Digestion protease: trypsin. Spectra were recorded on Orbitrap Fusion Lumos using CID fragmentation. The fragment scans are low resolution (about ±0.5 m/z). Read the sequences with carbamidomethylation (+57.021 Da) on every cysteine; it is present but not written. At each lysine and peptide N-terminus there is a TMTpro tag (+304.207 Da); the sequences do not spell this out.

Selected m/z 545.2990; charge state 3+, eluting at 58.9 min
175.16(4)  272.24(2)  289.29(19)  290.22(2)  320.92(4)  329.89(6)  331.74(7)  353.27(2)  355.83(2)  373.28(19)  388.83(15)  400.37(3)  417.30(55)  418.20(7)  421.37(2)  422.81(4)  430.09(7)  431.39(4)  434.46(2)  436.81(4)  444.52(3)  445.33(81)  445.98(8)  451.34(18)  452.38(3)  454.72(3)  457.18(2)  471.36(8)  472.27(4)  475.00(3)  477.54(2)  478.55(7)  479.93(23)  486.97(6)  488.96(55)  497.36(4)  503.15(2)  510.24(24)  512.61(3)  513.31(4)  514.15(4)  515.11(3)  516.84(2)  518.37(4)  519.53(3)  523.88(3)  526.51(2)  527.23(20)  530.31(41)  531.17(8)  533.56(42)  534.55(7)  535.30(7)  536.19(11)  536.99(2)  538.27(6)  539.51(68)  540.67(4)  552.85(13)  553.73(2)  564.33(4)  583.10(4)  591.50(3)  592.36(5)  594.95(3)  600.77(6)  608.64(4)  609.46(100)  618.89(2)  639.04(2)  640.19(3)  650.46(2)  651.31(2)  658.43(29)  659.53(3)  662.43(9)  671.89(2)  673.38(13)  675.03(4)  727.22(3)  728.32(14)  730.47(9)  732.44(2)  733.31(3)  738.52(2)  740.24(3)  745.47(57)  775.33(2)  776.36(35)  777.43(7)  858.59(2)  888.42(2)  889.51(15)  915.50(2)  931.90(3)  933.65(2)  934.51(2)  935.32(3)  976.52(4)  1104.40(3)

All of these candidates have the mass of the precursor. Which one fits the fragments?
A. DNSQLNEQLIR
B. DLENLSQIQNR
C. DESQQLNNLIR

Answer B: DLENLSQIQNR. Matching the b and y ions to the spectrum gives 5 for A, 17 for B and 2 for C.

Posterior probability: 99%
Explained peaks: 609.46: b8++ | 445.33: b5++ | 539.51: precursor-H2O+++ | 745.47: y6+ | 488.96: b6++ | 417.30: y3+ | 533.56: b2+ | 530.31: y4+ | 776.36: b4+ | 658.43: y5+ | 479.93: b6-H2O++ | 289.29: y2+ | 373.28: y6++ | 889.51: b5+ | 388.83: b4++ | 552.85: b7++ | 673.38: b9++ | 662.43: b3+ | 730.47: b10++ | 531.17: y4+ 13C | 534.55: b2+ 13C | 777.43: b4+ 13C | 418.20: y3+ 13C | 486.97: y8++ | 329.89: y5++ | 175.16: y1+ | 976.52: b6+ | 513.31: y4-NH3+ | 659.53: y5+ 13C | 272.24: y2-NH3+ | 858.59: y7+